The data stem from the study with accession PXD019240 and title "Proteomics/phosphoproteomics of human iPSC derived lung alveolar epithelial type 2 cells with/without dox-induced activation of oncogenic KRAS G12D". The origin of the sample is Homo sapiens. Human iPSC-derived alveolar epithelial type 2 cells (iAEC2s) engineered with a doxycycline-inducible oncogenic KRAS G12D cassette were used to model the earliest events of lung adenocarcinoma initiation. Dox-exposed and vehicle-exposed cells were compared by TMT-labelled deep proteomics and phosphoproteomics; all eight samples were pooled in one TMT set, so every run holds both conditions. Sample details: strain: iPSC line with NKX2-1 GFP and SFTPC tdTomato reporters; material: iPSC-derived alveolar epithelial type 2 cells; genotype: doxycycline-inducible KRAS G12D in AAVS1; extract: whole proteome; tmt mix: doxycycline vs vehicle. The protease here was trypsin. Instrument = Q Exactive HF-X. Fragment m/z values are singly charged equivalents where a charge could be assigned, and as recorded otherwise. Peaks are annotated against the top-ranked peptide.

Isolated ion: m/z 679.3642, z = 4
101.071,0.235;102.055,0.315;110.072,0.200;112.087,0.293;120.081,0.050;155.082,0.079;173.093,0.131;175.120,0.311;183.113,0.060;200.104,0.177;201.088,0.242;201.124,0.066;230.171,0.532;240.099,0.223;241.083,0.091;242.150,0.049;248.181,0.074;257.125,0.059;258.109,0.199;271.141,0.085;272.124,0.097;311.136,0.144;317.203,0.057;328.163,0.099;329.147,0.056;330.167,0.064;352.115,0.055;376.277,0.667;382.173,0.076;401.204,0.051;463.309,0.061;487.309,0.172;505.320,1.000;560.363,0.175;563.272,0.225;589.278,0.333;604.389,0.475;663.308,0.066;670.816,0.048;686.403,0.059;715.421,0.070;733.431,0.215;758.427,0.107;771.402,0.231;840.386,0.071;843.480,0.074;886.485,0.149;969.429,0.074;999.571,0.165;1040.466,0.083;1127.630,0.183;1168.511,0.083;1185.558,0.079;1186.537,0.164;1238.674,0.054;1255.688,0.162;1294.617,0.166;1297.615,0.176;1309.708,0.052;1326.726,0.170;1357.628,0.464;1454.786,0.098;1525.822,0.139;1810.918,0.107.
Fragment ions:
| m/z | ion |
|---|---|
| 101.071 | imm Q |
| 102.055 | imm E |
| 173.093 | a2 |
| 200.104 | internal QA |
| 201.088 | b2 |
| 230.171 | cleaved tag |
| 240.099 | internal EQ-H2O |
| 242.150 | internal QL |
| 257.125 | internal QQ |
| 258.109 | internal EQ |
| 271.141 | internal AQA |
| 272.124 | b3 |
| 311.136 | internal AEQ-H2O |
| 328.163 | internal QQA |
| 329.147 | internal AEQ |
| 376.277 | y1 |
| 487.309 | y2-H2O |
| 505.320 | y2 |
| 604.389 | y3 |
| 686.403 | internal AEK[TMT6plex]Q |
| 715.421 | y4-H2O |
| 733.431 | y4 |
| 758.427 | b5 |
| 843.480 | y5-H2O |
| 886.485 | b6 |
| 999.571 | b7 |
| 1127.630 | b8 |
| 1255.688 | b9 |
| 1309.708 | b10-NH3 |
| 1326.726 | b10 |
| 1454.786 | b11 |
| 1525.822 | b12 |
Assignment: AEAEK[TMT6plex]QLQQAQAAGAEQEVEK[TMT6plex]
Estimated confidence: 99%
Mods: a TMT 6/10/11-plex tag on K5 and a TMT 6/10/11-plex tag on K21
Elemental formula: C109[13C]8H194N30[15N]2O41
Bond coverage: 14 of 20
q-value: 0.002
From protein: Flap endonuclease 1 (FEN1, P39748)
Residues: 105-125
Observed mass: 2713.428 Da